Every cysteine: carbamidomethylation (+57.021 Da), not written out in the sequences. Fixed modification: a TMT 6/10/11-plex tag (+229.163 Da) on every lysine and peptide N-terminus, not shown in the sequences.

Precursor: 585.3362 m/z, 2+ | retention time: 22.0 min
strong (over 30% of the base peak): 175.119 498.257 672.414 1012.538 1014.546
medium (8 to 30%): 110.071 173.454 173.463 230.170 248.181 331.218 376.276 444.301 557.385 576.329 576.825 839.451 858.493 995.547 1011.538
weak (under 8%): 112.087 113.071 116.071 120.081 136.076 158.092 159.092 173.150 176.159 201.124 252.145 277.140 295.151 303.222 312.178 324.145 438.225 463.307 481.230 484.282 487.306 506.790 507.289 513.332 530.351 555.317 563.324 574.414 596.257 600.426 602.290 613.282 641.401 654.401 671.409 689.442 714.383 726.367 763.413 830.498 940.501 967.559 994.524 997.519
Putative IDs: {"TLIDWHR": "99%"}
Molecular formula: C51[13C]4H85N14[15N]O13
Backbone bonds with an ion: 6 of 6
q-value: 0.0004
Taxon: Homo sapiens
Measured neutral mass: 1168.658 Da
Stretches of unproven order: none
Marked peaks: 672.414 b4, 498.257 y3, 175.119 y1, 230.170 whole tag, 110.071 imm H, 858.493 b5, 576.825 precursor-17^2, 331.218 b1, 995.547 b6, 839.451 y6, 444.301 b2, 576.329 precursor-18^2, 557.385 b3, 481.230 y3-17, 295.151 y2-17, 967.559 a6, 830.498 a5, 613.282 y4, 312.178 y2, 324.145 internal WH, 158.092 y1-17, 726.367 y5, 159.092 imm W, 596.257 y4-17, 303.222 a1, 112.087 imm R-17, 654.401 b4-18

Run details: Sample species: Homo sapiens. Experimental condition: material: sperm from semen; clinical group: normal. Digestion: trypsin. Which instrument and fragmentation? Orbitrap Fusion and HCD.